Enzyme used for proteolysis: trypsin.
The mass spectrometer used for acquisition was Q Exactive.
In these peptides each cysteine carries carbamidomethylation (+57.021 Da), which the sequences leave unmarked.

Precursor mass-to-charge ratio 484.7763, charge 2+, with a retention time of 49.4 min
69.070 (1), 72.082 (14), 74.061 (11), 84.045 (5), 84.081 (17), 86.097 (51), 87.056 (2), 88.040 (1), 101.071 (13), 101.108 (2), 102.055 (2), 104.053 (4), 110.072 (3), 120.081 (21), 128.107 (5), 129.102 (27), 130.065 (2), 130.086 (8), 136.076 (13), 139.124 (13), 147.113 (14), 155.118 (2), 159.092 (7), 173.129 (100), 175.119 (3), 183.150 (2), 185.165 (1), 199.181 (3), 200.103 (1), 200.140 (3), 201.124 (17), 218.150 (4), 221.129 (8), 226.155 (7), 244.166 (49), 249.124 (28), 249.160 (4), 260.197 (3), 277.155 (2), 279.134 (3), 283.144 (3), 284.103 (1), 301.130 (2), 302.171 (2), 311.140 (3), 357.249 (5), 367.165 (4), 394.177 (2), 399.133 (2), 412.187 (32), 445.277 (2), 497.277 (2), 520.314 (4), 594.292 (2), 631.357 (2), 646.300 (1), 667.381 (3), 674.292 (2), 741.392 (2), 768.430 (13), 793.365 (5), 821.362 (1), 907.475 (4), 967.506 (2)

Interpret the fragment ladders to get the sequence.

The precursor's neutral mass is 967.538 Da, given m/z 484.7763 and charge 2+.

y fragments, read from the C-terminus, starting with one water and one proton (19.018):
y1 147.113: +128.095 = K
y2 244.166: +97.053 = P
y3 357.249: +113.083 = L/I
y4 520.314: +163.065 = Y
y5 667.381: +147.067 = F
y6 768.430: +101.049 = T
Last y -> MH+ (whole peptide): 200.12 = a gap (could be L/I + S, or T + V, in either order)

b ladder as read from the N-terminus, with a proton (1.007) as the base:
b2 201.124: +200.117 = a gap (could be L/I + S, or T + V, in either order)
b3 302.171: +101.047 = T

That gives [200.117 Da]TFYLPK; these steps do not settle the rest. Leu and Ile weigh the same, so both are written L.

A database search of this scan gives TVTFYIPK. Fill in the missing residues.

The gap of 200.117 is TV, calculated 200.116.
Its calculated mass is 967.538 Da, and the precursor gives 967.538.

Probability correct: 99%
Annotated peaks: {"72.082": "Imm-V", "74.061": "a(1)", "84.081": "Imm-K-17", "86.097": "Imm-L/I", "101.108": "Imm-K", "120.081": "Imm-F", "129.102": "y(1)-18", "130.086": "y(1)-17", "136.076": "Imm-Y", "147.113": "y(1)", "173.129": "a(2)", "201.124": "b(2)", "221.129": "TF-28 internal", "226.155": "y(2)-18", "244.166": "y(2)", "249.124": "TF internal", "249.160": "YI-28 internal", "277.155": "YI internal", "283.144": "FY-28 internal", "302.171": "b(3)", "311.140": "FY internal", "357.249": "y(3)", "394.177": "TFY-18 internal", "412.187": "TFY internal", "520.314": "y(4)", "594.292": "b(5)-18", "667.381": "y(5)", "768.430": "y(6)"}
Another precursor seems to contribute: LDRECFWNIAK/3 at m/z 484.58, with y(2) 218.150, y(4) 445.277, y(5) 631.357, b(5) 674.292, b(6) 821.362